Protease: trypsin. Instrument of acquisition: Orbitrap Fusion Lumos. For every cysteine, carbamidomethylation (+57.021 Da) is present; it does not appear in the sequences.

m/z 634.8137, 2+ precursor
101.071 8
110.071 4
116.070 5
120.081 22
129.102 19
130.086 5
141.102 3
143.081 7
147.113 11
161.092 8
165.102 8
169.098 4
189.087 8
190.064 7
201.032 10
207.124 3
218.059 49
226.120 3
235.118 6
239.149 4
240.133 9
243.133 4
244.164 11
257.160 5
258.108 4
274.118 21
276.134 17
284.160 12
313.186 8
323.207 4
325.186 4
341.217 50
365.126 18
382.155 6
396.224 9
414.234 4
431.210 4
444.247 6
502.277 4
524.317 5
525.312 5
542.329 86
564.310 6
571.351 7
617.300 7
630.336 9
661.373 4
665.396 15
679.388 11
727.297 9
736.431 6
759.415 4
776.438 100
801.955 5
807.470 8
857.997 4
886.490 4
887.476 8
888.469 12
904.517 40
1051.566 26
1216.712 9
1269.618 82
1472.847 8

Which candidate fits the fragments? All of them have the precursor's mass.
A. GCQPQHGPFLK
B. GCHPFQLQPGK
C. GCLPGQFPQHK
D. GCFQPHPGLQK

Choose D, GCFQPHPGLQK. Matched b and y fragment ions: 3 for A, 5 for B, 3 for C and 8 for D.

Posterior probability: 0.99
Peak identities: 101.071 (Imm-Q) | 110.071 (Imm-H) | 120.081 (Imm-F) | 129.102 (y1-H2O) | 130.086 (y1-NH3) | 147.113 (y1) | 190.064 (a2) | 207.124 (internal-PH-CO) | 218.059 (b2) | 226.120 (internal-QP) | 235.118 (internal-PH) | 257.160 (y2-H2O) | 276.134 (internal-FQ) | 365.126 (b3) | 396.224 (internal-PGLQ) | 502.277 (internal-PHPGL) | 542.329 (y5) | 630.336 (internal-PHPGLQ) | 679.388 (y6) | 727.297 (b6) | 759.415 (y7-NH3) | 776.438 (y7) | 887.476 (y8-NH3) | 1051.566 (y9)